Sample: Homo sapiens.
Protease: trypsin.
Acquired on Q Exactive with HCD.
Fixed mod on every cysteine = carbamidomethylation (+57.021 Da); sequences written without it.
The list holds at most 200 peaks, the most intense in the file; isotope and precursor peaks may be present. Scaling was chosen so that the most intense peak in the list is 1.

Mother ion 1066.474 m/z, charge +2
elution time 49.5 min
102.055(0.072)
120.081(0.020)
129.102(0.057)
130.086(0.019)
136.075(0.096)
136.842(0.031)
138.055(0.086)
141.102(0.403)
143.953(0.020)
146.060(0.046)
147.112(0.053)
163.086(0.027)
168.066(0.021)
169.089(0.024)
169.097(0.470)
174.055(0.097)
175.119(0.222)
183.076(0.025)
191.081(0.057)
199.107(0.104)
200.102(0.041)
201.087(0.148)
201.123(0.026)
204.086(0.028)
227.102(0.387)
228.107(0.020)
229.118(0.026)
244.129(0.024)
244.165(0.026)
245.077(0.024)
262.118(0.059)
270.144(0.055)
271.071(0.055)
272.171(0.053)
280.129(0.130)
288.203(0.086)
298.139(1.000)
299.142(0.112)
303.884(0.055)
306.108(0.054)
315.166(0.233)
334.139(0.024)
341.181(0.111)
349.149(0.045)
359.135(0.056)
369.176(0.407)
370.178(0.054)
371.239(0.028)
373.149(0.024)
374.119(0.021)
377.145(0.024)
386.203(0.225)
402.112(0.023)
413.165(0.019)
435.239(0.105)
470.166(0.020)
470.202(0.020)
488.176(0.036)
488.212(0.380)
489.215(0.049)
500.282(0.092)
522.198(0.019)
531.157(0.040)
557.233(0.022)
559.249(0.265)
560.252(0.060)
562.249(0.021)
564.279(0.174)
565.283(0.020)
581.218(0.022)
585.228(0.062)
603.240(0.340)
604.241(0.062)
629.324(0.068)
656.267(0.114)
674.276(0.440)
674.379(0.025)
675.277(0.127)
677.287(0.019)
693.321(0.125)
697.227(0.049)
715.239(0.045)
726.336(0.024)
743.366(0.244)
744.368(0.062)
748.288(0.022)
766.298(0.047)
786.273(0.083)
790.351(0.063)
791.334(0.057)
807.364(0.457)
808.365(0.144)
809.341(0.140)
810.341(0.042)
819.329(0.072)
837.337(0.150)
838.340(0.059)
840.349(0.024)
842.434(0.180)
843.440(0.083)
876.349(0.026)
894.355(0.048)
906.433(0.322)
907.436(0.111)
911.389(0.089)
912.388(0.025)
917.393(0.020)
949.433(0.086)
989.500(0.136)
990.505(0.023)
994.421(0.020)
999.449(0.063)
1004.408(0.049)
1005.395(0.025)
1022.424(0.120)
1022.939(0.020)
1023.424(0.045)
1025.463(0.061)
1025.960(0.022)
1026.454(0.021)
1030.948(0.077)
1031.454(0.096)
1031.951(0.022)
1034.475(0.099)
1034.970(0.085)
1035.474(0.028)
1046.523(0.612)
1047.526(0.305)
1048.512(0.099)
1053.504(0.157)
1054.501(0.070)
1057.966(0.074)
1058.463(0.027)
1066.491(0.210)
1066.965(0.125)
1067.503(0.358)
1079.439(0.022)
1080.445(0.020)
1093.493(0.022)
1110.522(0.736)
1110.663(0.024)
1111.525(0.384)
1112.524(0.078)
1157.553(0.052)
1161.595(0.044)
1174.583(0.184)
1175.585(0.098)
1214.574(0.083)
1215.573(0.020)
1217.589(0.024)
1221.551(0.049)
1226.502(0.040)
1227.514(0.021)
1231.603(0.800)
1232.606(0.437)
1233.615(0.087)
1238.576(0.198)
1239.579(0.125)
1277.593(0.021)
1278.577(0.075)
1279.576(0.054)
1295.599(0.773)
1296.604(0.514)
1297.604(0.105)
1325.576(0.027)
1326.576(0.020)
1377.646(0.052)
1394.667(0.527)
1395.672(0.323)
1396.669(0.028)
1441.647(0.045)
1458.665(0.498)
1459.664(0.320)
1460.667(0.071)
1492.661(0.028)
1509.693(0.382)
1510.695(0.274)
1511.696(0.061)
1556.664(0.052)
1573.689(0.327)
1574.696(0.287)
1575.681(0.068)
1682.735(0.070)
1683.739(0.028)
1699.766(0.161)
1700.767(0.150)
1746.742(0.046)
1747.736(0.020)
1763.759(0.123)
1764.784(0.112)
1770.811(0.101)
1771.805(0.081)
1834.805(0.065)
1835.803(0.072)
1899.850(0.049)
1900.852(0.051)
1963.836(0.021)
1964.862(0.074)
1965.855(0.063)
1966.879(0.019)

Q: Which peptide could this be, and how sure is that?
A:
1. APEAW(kyn)DYGQGFVNEEM(ox)IR - 90%

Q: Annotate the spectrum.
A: 102.06 (Imm-E), 120.08 (Imm-F), 136.08 (Imm-Y), 141.10 (a2), 169.10 (b2), 175.12 (y1), 183.08 (internal EA-H2O), 199.11 (internal PE-CO), 201.09 (internal EA), 227.10 (internal PE), 228.11 (internal PE isotope), 262.12 (internal AW(kyn)), 270.14 (a3), 280.13 (b3-H2O), 288.20 (y2), 298.14 (b3), 299.14 (b3 isotope), 306.11 (internal W(kyn)D), 341.18 (a4), 349.15 (internal YGQ), 369.18 (b4), 370.18 (b4 isotope), 371.24 (y3-CH4SO), 377.15 (internal AW(kyn)D), 435.24 (y3), 488.21 (internal PEAW(kyn)), 489.22 (internal PEAW(kyn) isotope), 500.28 (y4-CH4SO), 559.25 (b5), 560.25 (b5 isotope), 564.28 (y4), 565.28 (y4 isotope), 603.24 (internal PEAW(kyn)D), 604.24 (internal PEAW(kyn)D isotope), 629.32 (y5-CH4SO), 656.27 (b6-H2O), 674.28 (b6), 675.28 (b6 isotope), 693.32 (y5), 743.37 (y6-CH4SO), 744.37 (y6-CH4SO isotope), 766.30 (internal PEAW(kyn)DY), 807.36 (y6), 808.37 (y6 isotope), 809.34 (a7), 810.34 (a7 isotope), 819.33 (b7-H2O), 837.34 (b7), 838.34 (b7 isotope), 842.43 (y7-CH4SO), 843.44 (y7-CH4SO isotope), 876.35 (b8-H2O), 894.36 (b8), 906.43 (y7), 907.44 (y7 isotope), 989.50 (y8-CH4SO), 990.51 (y8-CH4SO isotope), 994.42 (a9), 1004.41 (b9-H2O), 1005.40 (b9-NH3), 1022.42 (b9), 1023.42 (b9 isotope), 1030.95 (y17²⁺), 1031.45 (y17²⁺ isotope), 1031.95 (y17²⁺ 2nd isotope), 1034.48 (parent-CH4SO²⁺), 1034.97 (parent-CH4SO²⁺ isotope), 1035.47 (parent-CH4SO²⁺ 2nd isotope), 1046.52 (y9-CH4SO), 1047.53 (y9-CH4SO isotope), 1053.50 (y8), 1054.50 (y8 isotope), 1057.97 (parent-NH3²⁺), 1058.46 (parent-NH3²⁺ isotope), 1079.44 (b10), 1080.45 (b10 isotope), 1093.49 (y9-NH3), 1110.52 (y9), 1111.53 (y9 isotope), 1112.52 (y9 2nd isotope), 1174.58 (y10-CH4SO), 1175.59 (y10-CH4SO isotope), 1221.55 (y10-NH3), 1226.50 (b11), 1227.51 (b11 isotope), 1231.60 (y11-CH4SO), 1232.61 (y11-CH4SO isotope), 1233.62 (y11-CH4SO 2nd isotope), 1238.58 (y10), 1239.58 (y10 isotope), 1277.59 (y11-H2O), 1278.58 (y11-NH3), 1279.58 (y11-NH3 isotope), 1295.60 (y11), 1296.60 (y11 isotope), 1297.60 (y11 2nd isotope), 1325.58 (b12), 1326.58 (b12 isotope), 1394.67 (y12-CH4SO), 1395.67 (y12-CH4SO isotope), 1396.67 (y12-CH4SO 2nd isotope), 1441.65 (y12-NH3), 1458.67 (y12), 1459.66 (y12 isotope), 1460.67 (y12 2nd isotope), 1509.69 (y13-CH4SO), 1510.70 (y13-CH4SO isotope), 1511.70 (y13-CH4SO 2nd isotope), 1556.66 (y13-NH3), 1573.69 (y13), 1574.70 (y13 isotope), 1699.77 (y14-CH4SO), 1700.77 (y14-CH4SO isotope), 1746.74 (y14-NH3), 1747.74 (y14-NH3 isotope), 1763.76 (y14), 1770.81 (y15-CH4SO), 1771.81 (y15-CH4SO isotope), 1834.81 (y15), 1835.80 (y15 isotope), 1899.85 (y16-CH4SO), 1900.85 (y16-CH4SO isotope), 1963.84 (y16)

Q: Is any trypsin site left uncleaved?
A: No missed cleavages.